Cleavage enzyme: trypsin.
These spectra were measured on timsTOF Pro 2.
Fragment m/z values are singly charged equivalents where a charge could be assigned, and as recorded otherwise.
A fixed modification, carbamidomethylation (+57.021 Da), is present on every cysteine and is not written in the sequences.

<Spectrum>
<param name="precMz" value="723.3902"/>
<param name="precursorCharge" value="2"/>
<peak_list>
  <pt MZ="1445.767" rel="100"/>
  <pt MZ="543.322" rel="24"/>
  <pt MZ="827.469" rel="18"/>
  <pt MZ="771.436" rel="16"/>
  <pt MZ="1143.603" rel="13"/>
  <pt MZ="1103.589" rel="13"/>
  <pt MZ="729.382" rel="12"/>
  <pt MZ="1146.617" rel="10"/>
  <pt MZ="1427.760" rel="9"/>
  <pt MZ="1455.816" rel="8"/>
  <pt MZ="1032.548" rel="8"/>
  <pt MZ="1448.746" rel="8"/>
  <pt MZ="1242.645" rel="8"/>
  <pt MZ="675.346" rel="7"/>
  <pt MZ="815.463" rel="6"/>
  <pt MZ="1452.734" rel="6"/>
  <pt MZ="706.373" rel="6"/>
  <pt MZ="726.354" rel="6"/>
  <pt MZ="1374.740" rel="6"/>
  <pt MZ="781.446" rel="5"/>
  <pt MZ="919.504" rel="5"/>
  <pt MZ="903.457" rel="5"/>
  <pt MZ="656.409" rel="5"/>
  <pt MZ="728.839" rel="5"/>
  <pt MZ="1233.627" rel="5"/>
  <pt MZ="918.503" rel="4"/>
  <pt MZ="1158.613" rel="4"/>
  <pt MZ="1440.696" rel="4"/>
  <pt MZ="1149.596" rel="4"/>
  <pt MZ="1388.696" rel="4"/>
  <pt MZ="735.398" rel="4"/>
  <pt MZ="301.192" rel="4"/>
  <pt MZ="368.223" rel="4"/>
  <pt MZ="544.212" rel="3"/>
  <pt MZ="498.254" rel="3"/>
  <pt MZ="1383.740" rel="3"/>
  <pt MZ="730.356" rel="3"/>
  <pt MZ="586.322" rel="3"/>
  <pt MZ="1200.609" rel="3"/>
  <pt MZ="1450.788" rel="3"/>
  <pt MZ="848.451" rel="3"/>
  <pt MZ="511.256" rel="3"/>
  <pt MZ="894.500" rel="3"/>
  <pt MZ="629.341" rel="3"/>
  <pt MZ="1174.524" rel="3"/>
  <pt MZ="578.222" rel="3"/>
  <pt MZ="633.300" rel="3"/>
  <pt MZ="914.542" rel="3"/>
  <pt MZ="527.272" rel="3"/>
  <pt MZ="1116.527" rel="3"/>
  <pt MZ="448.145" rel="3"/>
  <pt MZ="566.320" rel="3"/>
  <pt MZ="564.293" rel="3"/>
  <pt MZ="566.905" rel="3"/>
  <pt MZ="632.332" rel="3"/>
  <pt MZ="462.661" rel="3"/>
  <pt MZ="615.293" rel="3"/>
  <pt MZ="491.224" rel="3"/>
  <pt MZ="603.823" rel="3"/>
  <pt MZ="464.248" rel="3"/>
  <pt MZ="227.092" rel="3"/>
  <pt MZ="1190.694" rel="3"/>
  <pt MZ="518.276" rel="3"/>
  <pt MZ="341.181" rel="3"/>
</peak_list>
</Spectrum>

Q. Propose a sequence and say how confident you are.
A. ALGTANFDLPASLR
Match confidence: very high

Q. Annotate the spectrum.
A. 511.256 [b6-NH3]; 543.322 [y5]; 656.409 [y6]; 675.346 [b7]; 771.436 [y7]; 903.457 [b9]; 918.503 [y8]; 1032.548 [y9]; 1103.589 [y10]; 1374.740 [y13]; 1445.767 [prec]

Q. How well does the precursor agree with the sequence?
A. Using the theoretical m/z of 723.3910, one obtains an error of -1.1 ppm.

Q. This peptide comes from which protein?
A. Arginine/serine-rich protein 1 (Rsrp1, Q3UC65), residues 201 to 214.

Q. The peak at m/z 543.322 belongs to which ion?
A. That's y5 at m/z 543.322, in other words the last 5 residues (PASLR), charge 1+.

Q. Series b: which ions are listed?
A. b7 and b9.